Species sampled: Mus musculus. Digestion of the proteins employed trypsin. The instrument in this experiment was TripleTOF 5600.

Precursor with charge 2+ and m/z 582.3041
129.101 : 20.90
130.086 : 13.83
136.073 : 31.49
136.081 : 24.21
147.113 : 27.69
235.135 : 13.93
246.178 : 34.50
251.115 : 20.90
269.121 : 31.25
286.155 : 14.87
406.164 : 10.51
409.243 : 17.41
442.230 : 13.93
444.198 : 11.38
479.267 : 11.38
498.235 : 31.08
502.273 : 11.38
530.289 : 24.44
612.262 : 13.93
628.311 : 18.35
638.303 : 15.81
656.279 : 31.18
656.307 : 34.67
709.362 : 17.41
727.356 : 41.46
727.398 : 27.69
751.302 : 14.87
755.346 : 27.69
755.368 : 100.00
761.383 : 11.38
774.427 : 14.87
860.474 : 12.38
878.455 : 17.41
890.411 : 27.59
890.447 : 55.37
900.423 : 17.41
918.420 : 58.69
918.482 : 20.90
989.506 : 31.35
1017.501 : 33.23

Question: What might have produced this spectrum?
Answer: ERPDTGVYVK (prob. 0.99)

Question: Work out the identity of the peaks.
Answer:
ion	m/z
y1	147.113
y2	246.178
y3	409.243
y8	878.455
b2	286.155
b4	498.235
b6	656.307
b7	755.368
b8	918.420
b9	1017.501
y1-H2O	129.101
y1-NH3	130.086
b2-NH3	269.121
b8-H2O	900.423
a9	989.506
imm(Y)	136.073

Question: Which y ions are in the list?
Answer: y1, y2, y3 and y8.

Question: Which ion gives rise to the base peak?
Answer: The annotation at m/z 755.368 is b7, which stands for the first 7 residues (ERPDTGV), charge 1+.

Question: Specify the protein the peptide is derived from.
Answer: Kinesin-like protein KIF3B (Kif3b, Q61771), residues 168 to 177.

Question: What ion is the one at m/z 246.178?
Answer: The signal at m/z 246.178 is annotated y2: the last 2 residues (VK), charge 1+.